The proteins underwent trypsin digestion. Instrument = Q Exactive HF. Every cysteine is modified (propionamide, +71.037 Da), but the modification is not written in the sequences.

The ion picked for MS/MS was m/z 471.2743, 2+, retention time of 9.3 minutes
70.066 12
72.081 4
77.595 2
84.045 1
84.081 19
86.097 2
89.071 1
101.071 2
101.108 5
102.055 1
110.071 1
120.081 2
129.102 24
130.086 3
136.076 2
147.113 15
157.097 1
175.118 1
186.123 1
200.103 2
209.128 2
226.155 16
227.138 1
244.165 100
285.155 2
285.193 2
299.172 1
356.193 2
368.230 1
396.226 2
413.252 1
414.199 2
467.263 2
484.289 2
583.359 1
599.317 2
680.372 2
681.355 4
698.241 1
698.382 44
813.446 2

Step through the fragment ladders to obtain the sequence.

For the precursor at m/z 471.2743 in charge state 2+, the neutral mass is 940.534 Da.

y series, C-terminal end first, starting from the mass of water plus a proton (19.018):
y1 147.113: +128.095 = K
y2 244.165: +97.052 = P
y? 813.446: +569.281 = an open gap
Delta (MH+ - last y): 128.10 = K

Reading from the N-terminal end, the b series starts at a proton (1.007):
b2 186.123: +185.116 = a gap, perhaps G + K
b3 285.193: +99.070 = V
b4 413.252: +128.059 = Q
b5 484.289: +71.037 = A
b6 583.359: +99.070 = V
b7 698.382: +115.023 = D
Subtract the last b ion from the whole peptide (MH+, less water): 225.15 = a gap, perhaps K + P

Across the two ladders, b 186.123 to the complement of y 813.446: 57.02 = G

The peptide comes out as KGVQAVDPK, calculated mass 940.534 Da.

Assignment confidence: 99%
Assigned peaks:
70.066  immonium P
72.081  immonium V
84.045  immonium Q-NH3
84.081  immonium K-NH3
101.071  immonium Q
101.108  a1
129.102  y1-H2O
130.086  y1-NH3
147.113  y1
157.097  int GV
186.123  b2
200.103  int QA
226.155  y2-H2O
227.138  y2-NH3
244.165  y2
285.155  int GVQ
285.193  b3
299.172  int VQA
356.193  int GVQA
396.226  b4-NH3
413.252  b4
414.199  int QAVD
467.263  b5-NH3
484.289  b5
583.359  b6
680.372  b7-H2O
681.355  b7-NH3
698.382  b7
813.446  y8